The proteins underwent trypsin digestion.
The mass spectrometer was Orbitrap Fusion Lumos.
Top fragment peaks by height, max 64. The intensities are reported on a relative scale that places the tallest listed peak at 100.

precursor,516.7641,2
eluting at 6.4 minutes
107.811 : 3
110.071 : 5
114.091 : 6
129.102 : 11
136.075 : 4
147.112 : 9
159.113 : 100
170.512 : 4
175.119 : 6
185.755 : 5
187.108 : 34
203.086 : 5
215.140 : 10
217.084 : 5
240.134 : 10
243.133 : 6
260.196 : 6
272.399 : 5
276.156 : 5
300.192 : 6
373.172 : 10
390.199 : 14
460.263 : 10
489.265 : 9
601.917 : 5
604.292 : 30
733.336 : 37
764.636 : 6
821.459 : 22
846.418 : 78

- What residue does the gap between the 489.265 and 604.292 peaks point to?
  A residue mass of 115.027, that of aspartate (D), matches the observed gap of 115.027.

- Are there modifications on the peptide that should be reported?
  No, there is none to report.

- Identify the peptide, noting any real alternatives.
  SVLEDVNEK
Chance of being right: 0.99

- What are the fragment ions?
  [(129.102, "y1-H2O"), (147.112, "y1"), (159.113, "a2"), (187.108, "b2"), (215.140, "int LE-CO"), (243.133, "int LE"), (276.156, "y2"), (300.192, "b3"), (373.172, "y3-NH3"), (390.199, "y3"), (489.265, "y4"), (604.292, "y5"), (733.336, "y6"), (846.418, "y7")]

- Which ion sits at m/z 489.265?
  That peak, m/z 489.265, is y4: the last 4 residues (VNEK), charge 1+.

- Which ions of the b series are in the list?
  b2 and b3.